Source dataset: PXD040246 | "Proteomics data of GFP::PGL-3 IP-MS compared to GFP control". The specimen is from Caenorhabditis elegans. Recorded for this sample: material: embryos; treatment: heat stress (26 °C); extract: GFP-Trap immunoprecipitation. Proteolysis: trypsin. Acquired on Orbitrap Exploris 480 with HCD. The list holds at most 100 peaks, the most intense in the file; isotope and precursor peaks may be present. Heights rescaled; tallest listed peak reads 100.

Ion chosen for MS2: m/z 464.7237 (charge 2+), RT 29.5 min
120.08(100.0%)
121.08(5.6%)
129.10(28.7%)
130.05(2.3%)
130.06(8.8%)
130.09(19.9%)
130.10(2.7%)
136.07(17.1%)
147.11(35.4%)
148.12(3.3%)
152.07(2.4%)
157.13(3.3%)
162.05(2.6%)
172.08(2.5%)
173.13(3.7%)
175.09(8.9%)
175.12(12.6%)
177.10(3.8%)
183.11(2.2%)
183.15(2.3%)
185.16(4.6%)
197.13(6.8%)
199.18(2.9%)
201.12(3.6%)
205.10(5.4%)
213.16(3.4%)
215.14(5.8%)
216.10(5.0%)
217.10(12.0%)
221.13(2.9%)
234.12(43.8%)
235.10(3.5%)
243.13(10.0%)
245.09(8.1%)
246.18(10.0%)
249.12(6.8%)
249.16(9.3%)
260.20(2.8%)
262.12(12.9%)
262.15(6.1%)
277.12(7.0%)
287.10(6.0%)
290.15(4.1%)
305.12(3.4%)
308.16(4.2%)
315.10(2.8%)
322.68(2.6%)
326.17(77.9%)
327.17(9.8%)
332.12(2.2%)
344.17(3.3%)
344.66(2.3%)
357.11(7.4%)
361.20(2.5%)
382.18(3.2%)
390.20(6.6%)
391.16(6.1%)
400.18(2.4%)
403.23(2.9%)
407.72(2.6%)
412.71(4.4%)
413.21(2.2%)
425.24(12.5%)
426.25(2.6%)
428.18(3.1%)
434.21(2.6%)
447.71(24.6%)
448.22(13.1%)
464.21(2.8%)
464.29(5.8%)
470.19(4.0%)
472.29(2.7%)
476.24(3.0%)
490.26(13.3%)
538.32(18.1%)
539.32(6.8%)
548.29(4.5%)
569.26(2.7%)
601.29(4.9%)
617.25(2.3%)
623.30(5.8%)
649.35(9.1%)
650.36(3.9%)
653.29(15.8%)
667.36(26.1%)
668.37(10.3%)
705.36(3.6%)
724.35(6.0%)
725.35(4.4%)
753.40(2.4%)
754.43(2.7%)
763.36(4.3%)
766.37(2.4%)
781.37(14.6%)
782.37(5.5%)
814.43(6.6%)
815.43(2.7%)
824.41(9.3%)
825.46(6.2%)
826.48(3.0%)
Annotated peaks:
y1 +K: 147.11
y2 +V: 246.18
y3 +D: 361.20
y4 +D: 476.24
y5 +F: 623.30
y6 +T: 724.35
y7 +G: 781.37
b2 +FG: 205.10
y1-18: 129.10
y1-17: 130.09
y3-17: 344.17
y7-18: 763.36
y7-18(2+): 382.18
a2: 177.10
F immonium: 120.08
F immonium+i: 121.08
y1+i: 148.12
y6+i: 725.35
y7+i: 782.37
Putative peptide: FGTFDDVK
Estimated confidence: 99%
Formula: C43H61N9O14
Matched intensity: 30%
Bonds covered: 7 of 7
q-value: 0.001
From protein: DnaJ homolog subfamily C member 16 (dnj-8, Q95QQ1)
Taxon: Caenorhabditis elegans
Measured neutral mass: 927.433 Da
Residues whose order the peaks leave open: none